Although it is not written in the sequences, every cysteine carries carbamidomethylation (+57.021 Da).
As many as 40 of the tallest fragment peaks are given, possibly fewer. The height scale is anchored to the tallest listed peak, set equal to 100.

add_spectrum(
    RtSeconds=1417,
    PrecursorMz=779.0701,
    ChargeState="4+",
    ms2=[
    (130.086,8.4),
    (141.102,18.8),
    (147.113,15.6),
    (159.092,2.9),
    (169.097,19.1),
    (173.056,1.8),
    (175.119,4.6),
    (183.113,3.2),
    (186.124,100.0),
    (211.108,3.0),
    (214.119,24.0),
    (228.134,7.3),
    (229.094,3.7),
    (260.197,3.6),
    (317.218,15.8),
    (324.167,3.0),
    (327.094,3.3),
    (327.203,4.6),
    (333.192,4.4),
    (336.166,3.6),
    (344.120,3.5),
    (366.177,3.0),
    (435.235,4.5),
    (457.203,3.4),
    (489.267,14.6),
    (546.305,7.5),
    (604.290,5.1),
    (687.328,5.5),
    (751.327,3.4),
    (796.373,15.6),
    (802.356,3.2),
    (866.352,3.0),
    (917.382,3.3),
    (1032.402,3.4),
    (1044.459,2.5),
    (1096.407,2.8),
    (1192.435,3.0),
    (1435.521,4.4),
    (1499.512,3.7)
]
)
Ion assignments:
186.124,a2+
214.119,b2+
317.218,y3+
147.113,y1+
489.267,y5+
130.086,y1-NH3+
228.134,internal-LN
687.328,y7-CH4SO+
604.290,y6+
327.203,b3+
1435.521,y14-CH4SO+
229.094,internal-NN
1499.512,y14+
260.197,y2+
344.120,internal-NND
751.327,y7+
457.203,internal-LNND
917.382,y9-CH4SO+
802.356,y8-CH4SO+
866.352,y8+
1192.435,y11-CH4SO+
1096.407,y10+
173.056,internal-DG
Suggested sequence: NVLNNDQKDTDGDGKGDACDDDM[+15.9949]DGDGIK (confidence 0.90)
Mods: oxidation on M23
Chemical formula: C119H189N37O57S2
Calculated monoisotopic mass: 3112.2469 Da
Bonds covered: 11 of 28
From protein: Thrombospondin-4 (THBS4, F7E0P3)
Protein positions: 548-576
Protein's organism: Equus caballus
Order taken from the database: N1-V2, N4-K15, G16-C19, G25-D26

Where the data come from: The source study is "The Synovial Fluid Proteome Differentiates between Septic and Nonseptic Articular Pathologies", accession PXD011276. Organism(s): Equus caballus. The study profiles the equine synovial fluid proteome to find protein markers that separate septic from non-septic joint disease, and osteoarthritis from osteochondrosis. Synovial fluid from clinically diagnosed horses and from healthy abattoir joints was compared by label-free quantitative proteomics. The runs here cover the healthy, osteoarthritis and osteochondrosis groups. Sample details: material: synovial fluid; health: osteochondrosis; extract: ProteoMiner low-abundance protein enrichment, on-bead tryptic digest. The enzyme used for digestion was trypsin. Acquisition was done on Q Exactive.